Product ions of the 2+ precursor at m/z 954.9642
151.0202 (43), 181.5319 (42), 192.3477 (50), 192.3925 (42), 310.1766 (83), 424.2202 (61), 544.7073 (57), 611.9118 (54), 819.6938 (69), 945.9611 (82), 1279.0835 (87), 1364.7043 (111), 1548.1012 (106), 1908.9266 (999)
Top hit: EGTGEAPKDSDTVVVNYK, 60%
Annotated peaks:
- y2, 310.18
- y3, 424.22
- y12, 1364.70
- prec-H2O++, 945.96
- prec, 1908.93

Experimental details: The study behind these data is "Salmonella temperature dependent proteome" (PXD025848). Biological source: Salmonella enterica subsp. enterica serovar Typhimurium str. 14028S. Sample conditions: strain: 14028s (NCTC 12023); genotype: wild type; material: whole cell lysate; treatment: growth temperature 20 °C; medium: LB medium. The peptides come from proteins digested with trypsin. The instrument in this experiment was Q Exactive.